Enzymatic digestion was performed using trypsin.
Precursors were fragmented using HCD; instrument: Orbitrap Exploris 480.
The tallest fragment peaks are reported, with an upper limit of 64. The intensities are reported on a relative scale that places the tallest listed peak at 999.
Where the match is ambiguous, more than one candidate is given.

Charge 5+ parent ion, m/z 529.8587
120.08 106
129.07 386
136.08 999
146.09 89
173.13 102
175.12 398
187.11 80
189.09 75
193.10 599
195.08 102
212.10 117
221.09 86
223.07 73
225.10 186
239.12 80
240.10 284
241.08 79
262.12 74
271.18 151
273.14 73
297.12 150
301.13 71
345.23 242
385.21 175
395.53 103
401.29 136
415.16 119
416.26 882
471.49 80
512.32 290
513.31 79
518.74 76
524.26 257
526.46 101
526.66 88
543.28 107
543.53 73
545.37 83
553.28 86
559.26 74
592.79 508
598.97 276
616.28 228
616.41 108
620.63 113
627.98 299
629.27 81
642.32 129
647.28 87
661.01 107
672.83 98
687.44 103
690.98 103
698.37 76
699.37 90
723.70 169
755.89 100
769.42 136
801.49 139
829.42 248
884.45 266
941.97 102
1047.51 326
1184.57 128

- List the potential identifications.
  QQGYSTVSHFNIVHYDCHLAAVR
ID confidence: 0.99

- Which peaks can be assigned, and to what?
  120.08 is immonium F; 136.08 is immonium Y; 175.12 is y1+; 187.11 is int VS; 189.09 is int ST; 193.10 is int GY-CO; 221.09 is int GY; 225.10 is int SH; 239.12 is b2-H2O+; 240.10 is b2-NH3+; 241.08 is int CH; 262.12 is int FN; 273.14 is int HY-CO; 297.12 is b3-NH3+; 301.13 is int HY; 345.23 is y3+; 385.21 is y7++; 395.53 is y10+++; 416.26 is y4+; 512.32 is y5-NH3+; 524.26 is y9++; 526.46 is precursor-NH3^5; 526.66 is precursor-NH3^5 isotope; 553.28 is y14+++; 559.26 is b10-H2O++; 592.79 is y10++; 598.97 is y15+++; 616.28 is b11-H2O++; 627.98 is y16+++; 642.32 is y11++; 647.28 is b6-H2O+; 661.01 is y17+++; 672.83 is b12-H2O++; 723.70 is y19+++; 755.89 is y13++; 769.42 is y7+; 829.42 is y14++; 884.45 is y8+; 1047.51 is y9+; 1184.57 is y10+

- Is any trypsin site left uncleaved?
  Missed sites: 0.

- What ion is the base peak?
  The m/z 136.08 peak is immonium Y, meaning the immonium ion of tyrosine.

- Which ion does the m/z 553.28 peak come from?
  m/z 553.28, ion y14+++, the last 14 residues (FNIVHYDCHLAAVR), charge 3+.

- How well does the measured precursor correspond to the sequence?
  From the calculated m/z, 529.8594, an error of -1.3 ppm follows.